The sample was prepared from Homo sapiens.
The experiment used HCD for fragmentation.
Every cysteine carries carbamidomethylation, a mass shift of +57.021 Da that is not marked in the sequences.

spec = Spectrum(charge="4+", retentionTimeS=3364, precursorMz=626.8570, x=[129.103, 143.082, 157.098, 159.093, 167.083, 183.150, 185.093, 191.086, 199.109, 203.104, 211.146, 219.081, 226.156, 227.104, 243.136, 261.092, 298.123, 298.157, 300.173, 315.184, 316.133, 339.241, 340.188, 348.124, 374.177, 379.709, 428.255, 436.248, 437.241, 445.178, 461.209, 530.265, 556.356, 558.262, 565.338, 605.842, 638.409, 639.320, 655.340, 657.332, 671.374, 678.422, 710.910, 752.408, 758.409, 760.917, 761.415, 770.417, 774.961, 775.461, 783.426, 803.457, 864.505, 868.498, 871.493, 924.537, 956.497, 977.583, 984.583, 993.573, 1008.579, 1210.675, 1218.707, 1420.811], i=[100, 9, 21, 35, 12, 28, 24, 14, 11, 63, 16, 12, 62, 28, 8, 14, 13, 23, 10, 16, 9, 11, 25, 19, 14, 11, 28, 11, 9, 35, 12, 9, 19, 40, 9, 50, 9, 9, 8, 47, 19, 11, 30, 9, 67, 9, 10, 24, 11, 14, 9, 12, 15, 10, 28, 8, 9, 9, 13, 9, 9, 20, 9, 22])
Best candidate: PSMELVLWKPLPELLSDKPKPS (99%)
Mods: none
Chemical formula: C117H190N26O32S
Monoisotopic mass: 2503.3760 Da
Mass error: +9.1 ppm
Cleavages seen: 15 of 21
Organism: Homo sapiens
Neutral mass: 2503.399 Da
What each peak is:
  157.098 a2
  159.093 imm. W
  167.083 b2-H2O
  183.150 int(PL-CO)
  185.093 b2
  191.086 int(SM-CO)
  199.109 int(PE-CO)
  203.104 y2
  211.146 int(PL)
  219.081 int(SM)
  226.156 int(KP)
  227.104 int(PE)
  243.136 int(EL)
  261.092 int(ME)
  298.123 b3-H2O
  300.173 int(LW)
  315.184 int(WK)
  316.133 b3
  339.241 int(KPL)
  340.188 int(LPE)
  348.124 int(SME)
  374.177 int(MEL)
  379.709 y7(2+)
  428.255 y4
  436.248 y8(2+)
  437.241 int(PLPE)
  445.178 b4
  461.209 int(SMEL)
  530.265 a5
  558.262 b5
  605.842 y11(2+)
  639.320 b6-H2O
  657.332 b6
  671.374 y6
  710.910 y13(2+)
  752.408 b7-H2O
  758.409 y7
  760.917 b13(2+)
  761.415 b13(2+) M+1
  770.417 b7
  774.961 y14(2+)
  775.461 y14(2+) M+1
  871.493 y8
  924.537 y16(2+)
  956.497 b8
  984.583 y9
  1210.675 y11
  1420.811 y13